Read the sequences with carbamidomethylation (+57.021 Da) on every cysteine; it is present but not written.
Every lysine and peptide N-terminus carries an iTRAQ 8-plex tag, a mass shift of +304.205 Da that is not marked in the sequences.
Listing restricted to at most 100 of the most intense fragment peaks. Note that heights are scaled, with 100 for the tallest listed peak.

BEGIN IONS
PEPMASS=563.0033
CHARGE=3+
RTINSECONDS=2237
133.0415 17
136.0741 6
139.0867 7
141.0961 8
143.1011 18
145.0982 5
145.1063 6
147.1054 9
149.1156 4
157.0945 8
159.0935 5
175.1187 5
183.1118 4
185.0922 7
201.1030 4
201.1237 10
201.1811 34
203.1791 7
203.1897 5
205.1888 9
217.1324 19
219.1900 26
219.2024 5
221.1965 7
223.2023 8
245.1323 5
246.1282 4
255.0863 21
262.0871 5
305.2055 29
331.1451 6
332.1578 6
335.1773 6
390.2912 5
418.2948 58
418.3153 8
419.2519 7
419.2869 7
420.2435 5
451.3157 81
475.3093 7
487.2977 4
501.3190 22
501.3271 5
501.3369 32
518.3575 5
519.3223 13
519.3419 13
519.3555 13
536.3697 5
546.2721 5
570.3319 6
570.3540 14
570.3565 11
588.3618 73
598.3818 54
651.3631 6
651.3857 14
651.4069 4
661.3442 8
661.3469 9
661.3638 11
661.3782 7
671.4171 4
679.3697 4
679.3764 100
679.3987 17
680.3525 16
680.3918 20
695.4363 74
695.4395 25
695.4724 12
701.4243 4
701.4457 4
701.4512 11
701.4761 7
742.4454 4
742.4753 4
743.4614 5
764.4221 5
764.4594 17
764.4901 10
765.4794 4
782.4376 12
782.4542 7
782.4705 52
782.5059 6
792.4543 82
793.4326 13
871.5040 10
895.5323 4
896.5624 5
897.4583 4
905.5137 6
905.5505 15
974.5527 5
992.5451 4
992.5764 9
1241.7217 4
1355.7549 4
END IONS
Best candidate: LTCIISPFK
Estimated probability: 0.99
Mods: only the fixed ones
Theoretical neutral mass: 1686.0000 Da
Explained intensity: 41%
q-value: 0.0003
Fragment annotation: imm C(cam) at 133.0415, internal SPF at 332.1578, b1 at 418.2948, y1 at 451.3157, b2-H2O at 501.3369, b2 at 519.3419, y2 at 598.3818, a3 at 651.3857, b3-H2O at 661.3638, b3 at 679.3764, y3 at 695.4395, y4-H2O at 764.4594, y4 at 782.4705, b4 at 792.4543, b5 at 905.5505, b6-H2O at 974.5527, b6 at 992.5764

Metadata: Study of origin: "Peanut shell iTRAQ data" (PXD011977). Sample species: Arachis hypogaea. Experimental condition: run type: fraction series; material: shell; extract: high-pH reversed-phase peptide fraction; itraq channels: mixed treatment conditions. The digest was prepared with trypsin. These spectra were measured on TripleTOF 5600.